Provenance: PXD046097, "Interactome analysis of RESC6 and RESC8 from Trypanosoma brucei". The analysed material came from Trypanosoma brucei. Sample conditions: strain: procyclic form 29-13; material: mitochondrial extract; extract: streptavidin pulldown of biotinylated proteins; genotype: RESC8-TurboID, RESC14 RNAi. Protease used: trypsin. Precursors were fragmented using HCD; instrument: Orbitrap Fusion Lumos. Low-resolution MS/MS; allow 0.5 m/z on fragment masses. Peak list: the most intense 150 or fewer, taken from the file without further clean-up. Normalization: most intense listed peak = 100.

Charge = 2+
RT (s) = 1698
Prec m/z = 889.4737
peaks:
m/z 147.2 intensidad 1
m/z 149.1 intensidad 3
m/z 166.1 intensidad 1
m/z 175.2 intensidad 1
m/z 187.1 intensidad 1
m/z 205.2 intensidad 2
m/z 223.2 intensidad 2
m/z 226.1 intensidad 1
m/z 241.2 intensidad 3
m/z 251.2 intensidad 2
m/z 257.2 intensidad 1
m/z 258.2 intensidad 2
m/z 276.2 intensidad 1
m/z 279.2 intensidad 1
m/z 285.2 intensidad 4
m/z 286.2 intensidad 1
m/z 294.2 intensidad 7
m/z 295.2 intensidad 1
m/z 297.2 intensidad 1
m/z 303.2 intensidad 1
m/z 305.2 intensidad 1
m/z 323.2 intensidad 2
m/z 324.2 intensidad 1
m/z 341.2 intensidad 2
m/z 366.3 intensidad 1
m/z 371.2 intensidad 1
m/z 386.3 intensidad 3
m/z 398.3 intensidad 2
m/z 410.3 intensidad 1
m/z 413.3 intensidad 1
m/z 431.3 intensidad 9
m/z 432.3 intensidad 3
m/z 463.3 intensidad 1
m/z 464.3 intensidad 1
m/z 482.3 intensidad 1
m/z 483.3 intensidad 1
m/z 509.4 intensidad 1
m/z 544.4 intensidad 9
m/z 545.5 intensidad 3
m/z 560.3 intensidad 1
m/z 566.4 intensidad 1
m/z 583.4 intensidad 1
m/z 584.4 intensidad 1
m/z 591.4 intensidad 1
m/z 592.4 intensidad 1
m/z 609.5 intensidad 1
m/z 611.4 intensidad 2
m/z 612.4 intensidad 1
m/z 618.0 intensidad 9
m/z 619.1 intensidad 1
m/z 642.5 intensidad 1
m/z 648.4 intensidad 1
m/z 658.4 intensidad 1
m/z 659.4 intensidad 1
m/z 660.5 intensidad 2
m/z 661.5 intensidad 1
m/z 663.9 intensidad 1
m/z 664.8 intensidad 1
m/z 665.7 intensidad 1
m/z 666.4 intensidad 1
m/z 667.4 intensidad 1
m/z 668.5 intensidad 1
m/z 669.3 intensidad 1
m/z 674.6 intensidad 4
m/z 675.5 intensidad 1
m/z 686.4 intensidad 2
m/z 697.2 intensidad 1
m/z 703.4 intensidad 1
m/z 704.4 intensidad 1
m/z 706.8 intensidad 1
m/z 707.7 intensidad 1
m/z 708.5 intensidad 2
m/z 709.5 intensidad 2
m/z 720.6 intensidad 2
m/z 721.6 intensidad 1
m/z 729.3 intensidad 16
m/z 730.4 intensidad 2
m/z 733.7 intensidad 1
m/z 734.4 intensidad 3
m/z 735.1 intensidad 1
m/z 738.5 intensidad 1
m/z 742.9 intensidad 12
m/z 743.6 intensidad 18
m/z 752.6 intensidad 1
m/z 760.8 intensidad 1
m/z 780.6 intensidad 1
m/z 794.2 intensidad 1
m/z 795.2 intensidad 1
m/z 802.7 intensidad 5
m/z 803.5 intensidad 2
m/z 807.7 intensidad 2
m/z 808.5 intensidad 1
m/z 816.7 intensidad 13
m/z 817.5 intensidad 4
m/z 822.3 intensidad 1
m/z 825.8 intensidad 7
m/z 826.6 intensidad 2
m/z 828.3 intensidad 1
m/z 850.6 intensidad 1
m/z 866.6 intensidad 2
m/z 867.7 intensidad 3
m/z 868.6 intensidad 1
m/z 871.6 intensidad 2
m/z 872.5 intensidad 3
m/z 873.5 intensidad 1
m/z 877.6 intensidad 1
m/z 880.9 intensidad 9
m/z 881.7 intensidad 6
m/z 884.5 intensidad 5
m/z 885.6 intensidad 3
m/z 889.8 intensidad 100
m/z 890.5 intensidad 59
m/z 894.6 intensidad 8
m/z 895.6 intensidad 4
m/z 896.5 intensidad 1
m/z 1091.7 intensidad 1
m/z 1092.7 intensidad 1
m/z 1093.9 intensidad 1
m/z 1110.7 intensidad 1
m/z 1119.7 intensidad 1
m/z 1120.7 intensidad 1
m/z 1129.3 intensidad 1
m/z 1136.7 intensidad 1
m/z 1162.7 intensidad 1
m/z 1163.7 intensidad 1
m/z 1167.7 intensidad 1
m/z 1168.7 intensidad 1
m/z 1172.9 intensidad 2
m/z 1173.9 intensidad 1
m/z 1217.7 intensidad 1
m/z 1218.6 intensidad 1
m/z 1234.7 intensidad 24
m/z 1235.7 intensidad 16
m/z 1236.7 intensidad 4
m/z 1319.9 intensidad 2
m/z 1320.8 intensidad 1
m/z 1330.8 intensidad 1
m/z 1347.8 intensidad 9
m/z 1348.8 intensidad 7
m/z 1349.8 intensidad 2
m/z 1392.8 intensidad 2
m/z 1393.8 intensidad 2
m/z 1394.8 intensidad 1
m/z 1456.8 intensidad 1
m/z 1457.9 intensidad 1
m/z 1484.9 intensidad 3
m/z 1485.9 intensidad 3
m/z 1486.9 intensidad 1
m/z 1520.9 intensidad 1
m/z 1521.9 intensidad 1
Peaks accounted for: 147.2 y1; 294.2 y2; 431.3 y3; 544.4 y4; 659.4 y5; 884.5 y8; 1110.7 y10; 1167.7 y11; 1392.8 y13; 1520.9 y14; 258.2 b2; 386.3 b3; 611.4 b5; 668.5 b6; 894.6 b8; 1119.7 b11; 1234.7 b12; 618.0 b12 2+; 1347.8 b13; 674.6 b13 2+; 1484.9 b14; 742.9 b14 2+; 816.7 b15 2+; 276.2 y2-H2O; 241.2 b2-NH3; 877.6 b8-NH3; 1217.7 b12-NH3; 1330.8 b13-NH3; 583.4 a5; 1456.8 a14; 880.9 parent-H2O 2+; 432.3 y3 13C; 545.5 y4 13C; 612.4 b5 13C; 885.6 y8 13C; 895.6 b8 13C; 1120.7 b11 13C; 1168.7 y11 13C; 1218.6 b12-NH3 13C; 1235.7 b12 13C; 1348.8 b13 13C; 1393.8 y13 13C; 1485.9 b14 13C
Possible identities:
#1 TRKPQGPEPGADIHFK - high, 99%
Chemical formula: C79H124N24O23
Monoisotopic mass: 1776.9271 Da
Share of listed intensity explained: 36%
Backbone bonds with an ion: 10 of 15
Source protein: Chaperone protein DNAJ, putative (Tb09.211.0330, Q38EC6)
Residues: 68-83
Observed mass: 1776.933 Da
Stretches of unproven order: T1-R2, P4-Q5, P7-E8, P9-A11